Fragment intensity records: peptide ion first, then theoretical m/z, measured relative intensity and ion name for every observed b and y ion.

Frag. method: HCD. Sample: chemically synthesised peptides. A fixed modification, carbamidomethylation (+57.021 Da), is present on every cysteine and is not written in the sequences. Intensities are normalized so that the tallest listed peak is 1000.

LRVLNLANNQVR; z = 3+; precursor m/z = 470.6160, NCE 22
175.119 [60] (y1);
258.648 [20] (y4^2);
274.187 [70] (y2);
298.698 [90] (b5^2);
315.670 [100] (y5^2);
351.188 [50] (y6^2);
355.240 [250] (b6^2);
369.261 [10] (b3);
390.758 [110] (b7^2);
402.246 [70] (y3);
407.730 [20] (y7^2);
447.780 [20] (b8^2);
482.345 [50] (b4);
504.801 [30] (b9^2);
516.289 [190] (y4);
568.830 [30] (b10^2);
596.388 [450] (b5);
630.332 [1000] (y5);
701.369 [180] (y6);
709.472 [450] (b6);
780.509 [100] (b7);
814.453 [10] (y7);
894.552 [20] (b8)

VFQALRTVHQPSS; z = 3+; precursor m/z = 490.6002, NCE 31
106.050 [60] (y1);
193.082 [140] (y2);
247.144 [170] (b2);
290.135 [1000] (y3);
375.203 [20] (b3);
418.193 [90] (y4);
446.240 [20] (b4);
456.238 [10] (y8^2);
512.780 [30] (y9^2);
526.804 [50] (b9^2);
548.299 [160] (y10^2);
555.252 [50] (y5);
590.833 [70] (b10^2);
612.328 [460] (y11^2);
682.875 [10] (b12^2);
685.862 [460] (y12^2);
816.473 [50] (b7);
915.541 [30] (b8);
1024.553 [10] (y9);
1052.600 [20] (b9);
1095.591 [20] (y10)

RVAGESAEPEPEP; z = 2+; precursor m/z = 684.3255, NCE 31
116.071 [350] (y1);
245.113 [40] (y2);
256.177 [10] (b2);
342.166 [510] (y3);
400.698 [20] (b8^2);
449.225 [20] (b9^2);
513.278 [40] (b5);
513.746 [20] (b10^2);
562.273 [30] (b11^2);
568.261 [90] (y5);
600.310 [20] (b6);
671.347 [80] (b7);
800.390 [640] (b8);
897.442 [50] (b9);
1026.485 [1000] (b10);
1252.580 [380] (b12)

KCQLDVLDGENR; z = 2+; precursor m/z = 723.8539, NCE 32
175.119 [105] (y1);
289.133 [290] (b2);
289.162 [290] (y2);
417.191 [105] (b3);
475.226 [1000] (y4);
530.276 [105] (b4);
590.253 [368] (y5);
645.302 [211] (b5);
659.806 [79] (y11^2);
703.337 [526] (y6);
744.371 [105] (b6);
802.405 [631] (y7);
857.455 [53] (b7);
917.432 [763] (y8);
972.482 [184] (b8);
1030.516 [631] (y9);
1158.575 [684] (y10);
1318.606 [631] (y11)

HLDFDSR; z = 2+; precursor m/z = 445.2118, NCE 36
175.119 [110] (y1);
251.150 [220] (b2);
262.151 [1000] (y2);
366.177 [30] (b3);
377.178 [20] (y3);
524.246 [150] (y4);
628.273 [20] (b5);
639.273 [160] (y5);
752.357 [140] (y6)

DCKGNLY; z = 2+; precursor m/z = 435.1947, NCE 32
182.081 [1000] (y1);
276.065 [190] (b2);
288.116 [10] (b5^2);
295.165 [60] (y2);
404.160 [50] (b3);
461.181 [130] (b4);
575.224 [560] (b5);
594.325 [130] (y5);
688.308 [170] (b6);
754.355 [10] (y6)

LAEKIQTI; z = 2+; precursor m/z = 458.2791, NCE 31
132.102 [810] (y1);
185.128 [1000] (b2);
233.150 [580] (y2);
314.171 [170] (b3);
342.208 [30] (b6^2);
361.208 [230] (y3);
392.732 [60] (b7^2);
442.266 [750] (b4);
474.292 [90] (y4);
555.350 [280] (b5);
602.387 [330] (y5);
683.409 [270] (b6);
731.430 [840] (y6);
784.456 [440] (b7);
802.467 [950] (y7)

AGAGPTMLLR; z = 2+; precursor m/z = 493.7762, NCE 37
129.066 [620] (b2);
175.119 [530] (y1);
200.103 [200] (b3);
257.124 [110] (b4);
288.203 [200] (y2);
365.718 [550] (y6^2);
394.228 [40] (y7^2);
401.287 [460] (y3);
532.328 [730] (y4);
633.375 [970] (y5);
730.428 [970] (y6);
787.449 [1000] (y7);
858.487 [200] (y8);
915.508 [150] (y9)

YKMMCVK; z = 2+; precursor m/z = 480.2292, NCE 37
147.113 [210] (y1);
246.181 [200] (y2);
292.166 [110] (b2);
398.698 [110] (y6^2);
406.212 [510] (y3);
423.206 [60] (b3);
537.252 [430] (y4);
668.293 [1000] (y5);
796.388 [210] (y6)

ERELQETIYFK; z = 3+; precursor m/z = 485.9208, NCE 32
147.113 [370] (y1);
208.100 [30] (b3^2);
264.642 [10] (b4^2);
285.668 [40] (y4^2);
286.151 [110] (b2);
294.181 [680] (y2);
328.672 [40] (b5^2);
393.193 [20] (b6^2);
415.194 [510] (b3);
443.717 [40] (b7^2);
457.245 [1000] (y3);
528.278 [800] (b4);
570.329 [390] (y4);
656.336 [470] (b5);
671.376 [470] (y5);
785.379 [210] (b6);
800.419 [370] (y6);
886.427 [70] (b7);
928.477 [20] (y7)

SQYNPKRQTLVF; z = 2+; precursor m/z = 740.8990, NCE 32
166.086 [100] (y1);
216.098 [1000] (b2);
265.155 [80] (y2);
379.161 [230] (b3);
493.204 [100] (b4);
494.801 [70] (y8^2);
501.759 [50] (b8^2);
551.822 [40] (y9^2);
552.283 [60] (b9^2);
608.825 [180] (b10^2);
633.354 [80] (y10^2);
658.359 [250] (b11^2);
763.446 [80] (y6);
874.453 [40] (b7);
891.541 [40] (y7);
988.594 [620] (y8);
1002.512 [60] (b8);
1102.637 [260] (y9);
1216.643 [80] (b10);
1265.700 [250] (y10)

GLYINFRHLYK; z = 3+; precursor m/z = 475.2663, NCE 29
147.113 [70] (y1);
171.113 [100] (b2);
310.176 [130] (y2);
334.176 [20] (b3);
423.260 [20] (y3);
432.248 [20] (y6^2);
489.269 [180] (y7^2);
545.811 [340] (y8^2);
560.319 [10] (y4);
627.343 [1000] (y9^2);
716.420 [10] (y5);
863.489 [20] (y6);
977.532 [70] (y7)

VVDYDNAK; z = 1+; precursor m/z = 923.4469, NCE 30
147.113 [190] (y1);
199.144 [330] (b2);
218.150 [260] (y2);
314.171 [830] (b3);
332.193 [1000] (y3);
447.220 [630] (y4);
592.261 [240] (b5);
610.283 [870] (y5);
725.310 [740] (y6);
777.341 [370] (b7)

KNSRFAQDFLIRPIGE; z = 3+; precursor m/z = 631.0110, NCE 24
474.238 [600] (b8^2);
547.773 [400] (b9^2);
571.320 [200] (y5);
604.315 [600] (b10^2);
684.404 [600] (y6);
797.488 [400] (y7);
881.965 [1000] (y15^2)